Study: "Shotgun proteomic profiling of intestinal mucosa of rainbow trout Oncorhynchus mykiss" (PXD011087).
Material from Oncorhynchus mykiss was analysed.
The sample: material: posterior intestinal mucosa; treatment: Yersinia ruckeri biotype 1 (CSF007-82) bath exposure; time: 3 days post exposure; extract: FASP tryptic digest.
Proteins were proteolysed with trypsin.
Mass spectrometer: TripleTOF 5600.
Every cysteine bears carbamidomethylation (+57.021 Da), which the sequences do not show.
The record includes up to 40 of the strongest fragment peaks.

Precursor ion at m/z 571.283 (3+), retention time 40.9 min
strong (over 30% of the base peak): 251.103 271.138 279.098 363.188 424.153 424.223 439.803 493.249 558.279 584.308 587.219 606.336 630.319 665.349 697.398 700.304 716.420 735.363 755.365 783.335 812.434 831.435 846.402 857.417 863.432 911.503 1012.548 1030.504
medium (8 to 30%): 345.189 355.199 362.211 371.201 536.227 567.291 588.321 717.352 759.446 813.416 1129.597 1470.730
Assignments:
- 584.308: y_5
- 697.398: y_6 +I
- 812.434: y_7 +D
- 911.503: y_8 +V
- 1012.548: y_9 +T
- 424.153: b_4
- 587.219: b_5 +Y
- 700.304: b_6 +I
- 567.291: y_5-NH3
- 783.335: b_7-H2O
Best candidate: HGNDYITVDITQHAK
Estimated confidence: 99%
Elemental formula: C74H114N22O25
Intensity explained: 31%
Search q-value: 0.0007
Residues the ladder does not order: H1-D4, T11-K15